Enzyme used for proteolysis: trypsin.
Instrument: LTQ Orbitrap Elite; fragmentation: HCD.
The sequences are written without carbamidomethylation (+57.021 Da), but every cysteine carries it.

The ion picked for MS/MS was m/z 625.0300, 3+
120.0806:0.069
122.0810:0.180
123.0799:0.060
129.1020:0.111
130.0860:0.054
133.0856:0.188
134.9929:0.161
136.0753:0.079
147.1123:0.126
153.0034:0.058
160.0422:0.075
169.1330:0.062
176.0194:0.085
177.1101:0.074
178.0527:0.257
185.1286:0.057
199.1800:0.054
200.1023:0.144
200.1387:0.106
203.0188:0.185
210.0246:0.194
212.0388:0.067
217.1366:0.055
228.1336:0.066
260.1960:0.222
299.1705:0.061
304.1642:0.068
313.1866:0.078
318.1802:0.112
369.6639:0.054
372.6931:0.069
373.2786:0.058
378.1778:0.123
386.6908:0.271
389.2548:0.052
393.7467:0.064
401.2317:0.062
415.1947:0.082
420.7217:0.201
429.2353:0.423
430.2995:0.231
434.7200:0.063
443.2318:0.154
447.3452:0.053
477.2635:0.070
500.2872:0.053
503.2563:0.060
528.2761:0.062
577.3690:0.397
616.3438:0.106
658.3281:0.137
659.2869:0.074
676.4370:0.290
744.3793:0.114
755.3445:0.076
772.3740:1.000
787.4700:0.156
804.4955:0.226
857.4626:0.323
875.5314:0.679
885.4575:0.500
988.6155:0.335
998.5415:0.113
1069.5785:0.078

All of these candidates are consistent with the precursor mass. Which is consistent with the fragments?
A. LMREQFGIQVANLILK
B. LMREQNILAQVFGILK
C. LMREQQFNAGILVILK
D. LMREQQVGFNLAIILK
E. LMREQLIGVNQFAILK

Choice B (LMREQNILAQVFGILK).

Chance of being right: 99%
Matched peaks: 120.0806 imm F; 129.1020 y1-H2O; 130.0860 y1-NH3; 147.1123 y1; 185.1286 internal-LA; 200.1023 internal-AQ; 200.1387 internal-NI-CO; 217.1366 a2; 228.1336 internal-NI; 260.1960 y2; 299.1705 internal-AQV; 304.1642 internal-VFG; 313.1866 internal-LAQ; 318.1802 internal-FGI; 373.2786 y3; 378.1778 b6-NH3^2; 386.6908 b6^2; 401.2317 b3; 430.2995 y4; 434.7200 b7-NH3^2; 443.2318 b7^2; 577.3690 y5; 658.3281 b5; 676.4370 y6; 744.3793 a6; 755.3445 b6-NH3; 772.3740 b6; 787.4700 y7-NH3; 804.4955 y7; 857.4626 a7; 875.5314 y8; 885.4575 b7; 988.6155 y9; 998.5415 b8; 1069.5785 b9